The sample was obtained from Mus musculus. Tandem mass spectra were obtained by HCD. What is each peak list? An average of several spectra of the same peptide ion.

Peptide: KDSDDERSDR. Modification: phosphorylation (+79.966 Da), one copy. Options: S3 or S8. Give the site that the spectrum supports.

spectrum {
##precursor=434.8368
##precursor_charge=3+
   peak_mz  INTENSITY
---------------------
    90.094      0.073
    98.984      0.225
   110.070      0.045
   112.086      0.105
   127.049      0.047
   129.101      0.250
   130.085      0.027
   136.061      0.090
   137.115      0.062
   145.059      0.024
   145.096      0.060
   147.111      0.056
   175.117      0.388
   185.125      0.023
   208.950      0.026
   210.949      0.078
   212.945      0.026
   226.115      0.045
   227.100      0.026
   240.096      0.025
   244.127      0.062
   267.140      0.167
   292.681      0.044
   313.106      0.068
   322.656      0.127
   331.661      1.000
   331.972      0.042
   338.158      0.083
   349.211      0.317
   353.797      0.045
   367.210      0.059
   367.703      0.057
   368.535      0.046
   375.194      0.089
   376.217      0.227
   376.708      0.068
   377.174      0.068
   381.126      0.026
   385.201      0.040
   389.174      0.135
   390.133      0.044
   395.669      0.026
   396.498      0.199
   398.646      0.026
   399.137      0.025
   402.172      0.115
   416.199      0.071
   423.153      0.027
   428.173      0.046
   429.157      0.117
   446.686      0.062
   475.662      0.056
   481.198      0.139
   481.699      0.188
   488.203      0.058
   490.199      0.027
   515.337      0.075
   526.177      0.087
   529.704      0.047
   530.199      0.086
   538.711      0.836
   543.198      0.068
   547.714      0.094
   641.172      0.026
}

The site turns out to be S3: KDS[Phospho]DDERSDR. y4++ at 267.140, y5++ at 331.661 and y6++ at 389.174 can be explained by S3 but not by S8.

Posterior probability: 0.99
Fragment ions:
112.086,imm(R-NH3)
175.117,y1
226.115,b2-H2O
227.100,b2-NH3
244.127,b2
267.140,y4++
322.656,y5-H2O++
331.661,y5++
353.797,y8+++
377.174,y3
389.174,y6++
402.172,parent-H3PO4+++
428.173,b4-H3PO4
429.157,parent-NH3+++
446.686,y7++
481.198,y8-H3PO4++
488.203,internal DERS
538.711,y9-H3PO4++
543.198,b5-H3PO4
641.172,b5